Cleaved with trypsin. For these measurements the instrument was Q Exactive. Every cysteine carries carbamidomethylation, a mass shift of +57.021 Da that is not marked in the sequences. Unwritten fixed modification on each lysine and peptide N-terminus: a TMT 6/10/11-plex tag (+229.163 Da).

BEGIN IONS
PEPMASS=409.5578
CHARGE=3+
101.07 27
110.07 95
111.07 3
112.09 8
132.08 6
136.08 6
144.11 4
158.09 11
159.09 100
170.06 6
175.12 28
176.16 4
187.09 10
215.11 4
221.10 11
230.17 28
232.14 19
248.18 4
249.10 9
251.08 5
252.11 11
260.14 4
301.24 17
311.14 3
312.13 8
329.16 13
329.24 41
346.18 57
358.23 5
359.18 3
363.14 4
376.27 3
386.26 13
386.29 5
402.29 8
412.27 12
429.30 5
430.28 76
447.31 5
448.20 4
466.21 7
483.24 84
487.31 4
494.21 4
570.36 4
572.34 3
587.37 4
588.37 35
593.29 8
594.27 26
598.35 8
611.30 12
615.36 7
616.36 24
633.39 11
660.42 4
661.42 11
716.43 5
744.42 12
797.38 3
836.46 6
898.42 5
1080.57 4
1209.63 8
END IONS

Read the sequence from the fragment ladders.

Precursor at m/z 409.5578 and 3+, hence neutral mass 1225.652 Da.

y ladder, starting at 19.018 for water plus a proton, read from the C-terminus:
y1 175.12: +156.10 = R
y2 232.14: +57.02 = G
y3 346.18: +114.04 = N
y4 483.24: +137.06 = H
y5 611.30: +128.06 = Q
y6 797.38: +186.08 = W
y7 898.42: +101.04 = T
The gap from the last y ion to the whole peptide (MH+) is 328.24, which corresponds to V with the terminal +229.16

From the N-terminus, the b series, with one proton (1.007) as its origin:
b1 329.24: +328.23 = V with the terminal +229.16
b2 430.28: +101.04 = T
b3 616.36: +186.08 = W
b4 744.42: +128.06 = Q

VTWQHNGR matches; calculated mass 1225.652 Da.

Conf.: 99%
Marked peaks: 101.07 imm. Q; 110.07 imm. H; 111.07 imm. H 13C; 112.09 imm. R-NH3; 158.09 y1-NH3+; 159.09 imm. W; 175.12 y1+; 215.11 y2-NH3+; 230.17 whole tag; 232.14 y2+; 252.11 HN internal; 301.24 a1+; 329.16 y3-NH3+; 329.24 b1+; 346.18 y3+; 402.29 a2+; 412.27 b2-H2O+; 430.28 b2+; 466.21 y4-NH3+; 483.24 y4+; 588.37 a3+; 594.27 y5-NH3+; 598.35 b3-H2O+; 611.30 y5+; 616.36 b3+; 716.43 a4+; 744.42 b4+; 797.38 y6+; 898.42 y7+